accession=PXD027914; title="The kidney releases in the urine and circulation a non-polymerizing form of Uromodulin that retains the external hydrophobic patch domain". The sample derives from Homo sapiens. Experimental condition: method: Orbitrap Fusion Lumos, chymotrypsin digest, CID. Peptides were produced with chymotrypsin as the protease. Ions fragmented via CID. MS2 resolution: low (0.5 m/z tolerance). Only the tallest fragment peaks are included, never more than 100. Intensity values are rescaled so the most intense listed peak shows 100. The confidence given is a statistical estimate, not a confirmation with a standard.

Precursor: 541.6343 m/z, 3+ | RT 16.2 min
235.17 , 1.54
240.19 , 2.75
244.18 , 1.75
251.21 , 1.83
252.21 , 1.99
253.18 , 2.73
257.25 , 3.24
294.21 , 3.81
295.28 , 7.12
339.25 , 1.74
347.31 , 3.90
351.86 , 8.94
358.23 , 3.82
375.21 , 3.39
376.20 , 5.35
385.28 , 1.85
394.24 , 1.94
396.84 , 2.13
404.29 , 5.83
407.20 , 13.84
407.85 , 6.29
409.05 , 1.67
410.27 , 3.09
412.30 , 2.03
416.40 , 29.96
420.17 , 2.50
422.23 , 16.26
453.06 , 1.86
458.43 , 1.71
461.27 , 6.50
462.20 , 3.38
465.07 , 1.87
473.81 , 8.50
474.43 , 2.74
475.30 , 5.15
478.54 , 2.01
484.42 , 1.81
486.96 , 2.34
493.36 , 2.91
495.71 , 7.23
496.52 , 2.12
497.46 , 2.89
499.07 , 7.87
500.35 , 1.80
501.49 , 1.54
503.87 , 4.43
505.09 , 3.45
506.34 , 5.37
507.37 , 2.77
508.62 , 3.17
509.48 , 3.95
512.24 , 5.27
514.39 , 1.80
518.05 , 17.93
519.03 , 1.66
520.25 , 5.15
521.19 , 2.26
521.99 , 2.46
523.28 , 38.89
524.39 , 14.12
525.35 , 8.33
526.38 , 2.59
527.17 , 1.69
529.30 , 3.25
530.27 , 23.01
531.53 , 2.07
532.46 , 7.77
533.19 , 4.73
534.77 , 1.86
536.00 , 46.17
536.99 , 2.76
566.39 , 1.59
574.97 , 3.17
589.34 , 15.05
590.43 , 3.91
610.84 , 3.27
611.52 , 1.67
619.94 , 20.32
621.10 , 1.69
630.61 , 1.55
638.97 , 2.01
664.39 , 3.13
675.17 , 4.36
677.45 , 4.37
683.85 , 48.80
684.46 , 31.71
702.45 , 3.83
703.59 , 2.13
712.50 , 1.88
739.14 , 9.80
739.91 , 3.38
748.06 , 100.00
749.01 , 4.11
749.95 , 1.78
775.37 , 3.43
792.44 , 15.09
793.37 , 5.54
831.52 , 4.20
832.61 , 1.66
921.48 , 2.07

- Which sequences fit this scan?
  KKKYEDEINKRTA [0.99]

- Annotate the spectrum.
  347.31 → y3+
475.30 → y4+
589.34 → y5+
702.45 → y6+
351.86 → y6++
831.52 → y7+
416.40 → y7++
473.81 → y8++
619.94 → y10++
683.85 → y11++
748.06 → y12++
257.25 → b2+
677.45 → b5+
792.44 → b6+
921.48 → b7+
518.05 → b8++
407.20 → y7-H2O++
739.14 → y12-H2O++
530.27 → b4-H2O+
536.00 → prec-H2O+++
590.43 → y5+ M+1
703.59 → y6+ M+1
793.37 → b6+ M+1
832.61 → y7+ M+1